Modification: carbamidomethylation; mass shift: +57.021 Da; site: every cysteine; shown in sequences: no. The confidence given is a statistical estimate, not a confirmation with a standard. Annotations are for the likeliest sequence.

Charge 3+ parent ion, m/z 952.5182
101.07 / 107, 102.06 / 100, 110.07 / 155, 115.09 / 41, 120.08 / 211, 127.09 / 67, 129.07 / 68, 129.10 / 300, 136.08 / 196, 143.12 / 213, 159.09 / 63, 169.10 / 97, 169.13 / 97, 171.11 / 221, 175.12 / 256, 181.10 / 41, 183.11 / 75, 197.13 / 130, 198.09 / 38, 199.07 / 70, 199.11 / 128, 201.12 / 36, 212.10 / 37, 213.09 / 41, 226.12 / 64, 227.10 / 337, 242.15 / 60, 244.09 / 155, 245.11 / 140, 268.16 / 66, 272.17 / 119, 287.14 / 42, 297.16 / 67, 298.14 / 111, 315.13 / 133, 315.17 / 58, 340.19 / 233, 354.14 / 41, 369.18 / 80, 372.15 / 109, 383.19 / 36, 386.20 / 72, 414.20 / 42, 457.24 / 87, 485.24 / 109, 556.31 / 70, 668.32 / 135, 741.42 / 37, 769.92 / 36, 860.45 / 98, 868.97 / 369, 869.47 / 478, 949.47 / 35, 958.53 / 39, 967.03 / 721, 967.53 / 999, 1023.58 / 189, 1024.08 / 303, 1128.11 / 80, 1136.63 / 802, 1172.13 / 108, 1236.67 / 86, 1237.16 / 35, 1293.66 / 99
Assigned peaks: 175.12 (y1 +R); 741.42 (y15++); 769.92 (y16++ +G); 868.97 (y18++ +PT); 967.03 (y20++ +PV); 1023.58 (y21++ +L); 1136.63 (y23++ +PE); 1172.13 (y24++ +A); 1293.66 (y27++ +N[Deamidated]GA); 171.11 (b2 +GI); 860.45 (y18-NH3++); 958.53 (y20-NH3++); 1128.11 (y23-NH3++); 143.12 (a2); 212.10 (int GGP); 226.12 (int GPA); 244.09 (int N[Deamidated]GA); 268.16 (int PAV); 297.16 (int GAAP); 298.14 (int APE); 315.13 (int N[Deamidated]GAA); 340.19 (int PEL); 369.18 (int AAPE); 101.07 (Q immonium); 102.06 (E immonium); 869.47 (y18++ isotope); 967.53 (y20++ isotope); 1024.08 (y21++ isotope)
Potential peptides:
1) GIVN[Deamidated]GAAPELPVPTGGPAVGAREQALAVSR (good)
Molecular formula: C124H207N37O40
Precursor error: +0.9 ppm
Intensity explained: 64%
Protein match: V-type proton ATPase subunit B, brain isoform (ATP6V1B2, P21281)

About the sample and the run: The sample comes from Homo sapiens. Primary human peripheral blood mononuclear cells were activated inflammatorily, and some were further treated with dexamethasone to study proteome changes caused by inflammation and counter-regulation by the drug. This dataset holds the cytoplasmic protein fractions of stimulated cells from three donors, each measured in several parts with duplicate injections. Conditions of this sample: material: peripheral blood mononuclear cells; treatment: inflammatory stimulation; extract: cytoplasmic protein fraction; method: Q Exactive, shotgun LC-MS/MS. Protein cleavage by trypsin. Fragmentation type: HCD.